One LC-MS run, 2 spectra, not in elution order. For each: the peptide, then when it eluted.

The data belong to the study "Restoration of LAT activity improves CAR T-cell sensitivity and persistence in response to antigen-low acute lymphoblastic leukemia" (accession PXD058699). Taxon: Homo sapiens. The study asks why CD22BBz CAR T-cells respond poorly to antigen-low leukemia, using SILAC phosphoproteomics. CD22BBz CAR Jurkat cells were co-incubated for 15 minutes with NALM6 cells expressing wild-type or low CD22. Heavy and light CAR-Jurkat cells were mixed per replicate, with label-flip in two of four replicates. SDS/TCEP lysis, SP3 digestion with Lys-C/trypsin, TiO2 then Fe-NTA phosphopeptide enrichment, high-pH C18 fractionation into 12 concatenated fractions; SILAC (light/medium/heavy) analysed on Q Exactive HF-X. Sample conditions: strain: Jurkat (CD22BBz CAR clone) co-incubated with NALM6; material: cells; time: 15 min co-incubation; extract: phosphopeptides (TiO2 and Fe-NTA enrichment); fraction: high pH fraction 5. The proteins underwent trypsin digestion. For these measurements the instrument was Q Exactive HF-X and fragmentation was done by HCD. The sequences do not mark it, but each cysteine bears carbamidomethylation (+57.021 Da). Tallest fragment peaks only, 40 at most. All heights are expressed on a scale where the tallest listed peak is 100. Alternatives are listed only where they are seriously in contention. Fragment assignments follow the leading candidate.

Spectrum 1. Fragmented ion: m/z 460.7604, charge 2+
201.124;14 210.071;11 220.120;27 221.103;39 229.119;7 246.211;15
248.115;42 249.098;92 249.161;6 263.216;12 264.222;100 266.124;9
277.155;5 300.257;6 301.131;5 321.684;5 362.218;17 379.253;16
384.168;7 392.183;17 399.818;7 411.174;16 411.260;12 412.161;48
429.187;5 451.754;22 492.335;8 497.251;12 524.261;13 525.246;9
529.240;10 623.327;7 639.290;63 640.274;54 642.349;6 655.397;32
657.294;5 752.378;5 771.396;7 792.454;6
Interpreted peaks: 201.124 (int. ID-CO) | 229.119 (int. ID) | 246.211 (y2-H2O+) | 248.115 (b2-H2O+) | 249.098 (b2-NH3+) | 249.161 (int. YI-CO) | 264.222 (y2+) | 266.124 (b2+) | 277.155 (int. YI) | 301.131 (int. HY) | 362.218 (y3-NH3+) | 379.253 (y3+) | 392.183 (int. YID) | 411.174 (b3-H2O+) | 412.161 (b3-NH3+) | 429.187 (b3+) | 451.754 (precursor-H2O++) | 492.335 (y4+) | 524.261 (b4-H2O+) | 525.246 (b4-NH3+) | 529.240 (int. HYID) | 639.290 (b5-H2O+) | 640.274 (b5-NH3+) | 655.397 (y5+) | 657.294 (b5+) | 752.378 (b6-H2O+) | 792.454 (y6+)
Rank 1: QHYIDLK[+4.0251]
Match probability: 0.99
Eluted at 26.4 min

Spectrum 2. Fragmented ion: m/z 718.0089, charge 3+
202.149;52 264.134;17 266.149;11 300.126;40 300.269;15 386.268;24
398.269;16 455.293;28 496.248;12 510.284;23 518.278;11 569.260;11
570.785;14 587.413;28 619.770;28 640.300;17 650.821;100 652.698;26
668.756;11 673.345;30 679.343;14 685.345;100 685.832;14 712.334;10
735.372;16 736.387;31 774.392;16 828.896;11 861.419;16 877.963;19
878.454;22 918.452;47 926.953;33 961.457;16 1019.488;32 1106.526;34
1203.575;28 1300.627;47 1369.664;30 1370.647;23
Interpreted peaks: 202.149 (b2-H3PO4+) | 300.126 (b2+) | 386.268 (int. PVGK[+4.0251]) | 398.269 (b4-H3PO4+) | 455.293 (b5-H3PO4+) | 496.248 (b4+) | 510.284 (y5+) | 518.278 (b10-H3PO4++) | 587.413 (b6-H3PO4+) | 650.821 (y13++) | 673.345 (y6+) | 685.345 (precursor-H3PO4+++) | 712.334 (precursor-NH3+++) | 774.392 (y7+) | 828.896 (y16++) | 861.419 (y8+) | 877.963 (y18-H3PO4++) | 918.452 (y9+) | 926.953 (y18++) | 961.457 (y19-H3PO4++) | 1019.488 (y10+) | 1106.526 (y11+) | 1203.575 (y12+) | 1300.627 (y13+) | 1369.664 (y14-H3PO4+)
Rank 1: K[+4.0251]S[+79.9663]PVGK[+4.0251]S[+79.9663]PPSTGSTYGSSQK[+4.0251]
Match probability: 0.99
Eluted at 6.9 min